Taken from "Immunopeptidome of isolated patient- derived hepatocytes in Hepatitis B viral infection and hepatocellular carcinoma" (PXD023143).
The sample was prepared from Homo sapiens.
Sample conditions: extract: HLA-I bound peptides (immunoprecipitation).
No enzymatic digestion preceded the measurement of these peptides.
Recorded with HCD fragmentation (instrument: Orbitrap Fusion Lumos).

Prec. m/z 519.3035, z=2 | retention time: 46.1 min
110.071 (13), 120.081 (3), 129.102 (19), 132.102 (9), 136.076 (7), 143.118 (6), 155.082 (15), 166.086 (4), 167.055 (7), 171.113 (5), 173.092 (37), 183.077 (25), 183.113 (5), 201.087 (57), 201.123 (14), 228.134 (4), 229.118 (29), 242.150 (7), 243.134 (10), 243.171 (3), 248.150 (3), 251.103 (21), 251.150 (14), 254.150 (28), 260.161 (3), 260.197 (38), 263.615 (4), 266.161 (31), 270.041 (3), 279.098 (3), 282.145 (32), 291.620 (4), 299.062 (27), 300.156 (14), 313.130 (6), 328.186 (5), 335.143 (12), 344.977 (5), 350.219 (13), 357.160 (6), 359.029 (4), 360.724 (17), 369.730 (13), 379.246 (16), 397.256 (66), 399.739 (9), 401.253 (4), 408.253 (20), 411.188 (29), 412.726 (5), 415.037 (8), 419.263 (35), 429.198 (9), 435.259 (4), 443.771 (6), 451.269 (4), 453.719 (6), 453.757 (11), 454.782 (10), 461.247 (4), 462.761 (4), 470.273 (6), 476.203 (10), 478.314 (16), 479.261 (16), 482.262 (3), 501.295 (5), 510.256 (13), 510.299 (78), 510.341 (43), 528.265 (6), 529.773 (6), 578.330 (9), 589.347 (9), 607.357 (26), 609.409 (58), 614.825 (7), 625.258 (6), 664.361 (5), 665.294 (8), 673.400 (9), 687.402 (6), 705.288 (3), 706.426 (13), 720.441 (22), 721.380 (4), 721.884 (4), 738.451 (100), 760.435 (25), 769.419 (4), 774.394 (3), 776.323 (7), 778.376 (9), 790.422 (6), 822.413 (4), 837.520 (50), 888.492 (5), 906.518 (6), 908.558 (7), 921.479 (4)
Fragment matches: y1 +L at 132.102 | y2 +K at 260.197 | y3 +H at 397.256 | y4 +I at 510.341 | y5 +V at 609.409 | y6 +E at 738.451 | y6 2+ at 369.730 | y7 +V at 837.520 | y7 2+ at 419.263 | y8 +A at 908.558 | y8 2+ at 454.782 | b2 +EA at 201.087 | b3 +V at 300.156 | b4 +E at 429.198 | b5 +V at 528.265 | b8 2+ +IHK at 453.757 | y2-NH3 at 243.171 | y3-H2O at 379.246 | y6-H2O at 720.441 | y6-H2O 2+ at 360.724 | b2-H2O at 183.077 | b3-H2O at 282.145 | b4-H2O at 411.188 | b5-H2O at 510.256 | b8-H2O at 888.492 | a2 at 173.092 | precursor-H2O 2+ at 510.299 | int(AV-CO) at 143.118 | int(AV) at 171.113 | int(VE-CO) at 201.123 | int(VE) at 229.118 | int(IH) at 251.150 | int(HK) at 266.161 | int(VEV) at 328.186 | int(VIH) at 350.219 | int(VIHK) at 478.314 | int(EVIH) at 479.261 | H immonium at 110.071
Shortlist:
* EAVEVIHKL	0.99
PTMs: none
Neutral mass: 1036.592 Da
Order not shown by the fragments: none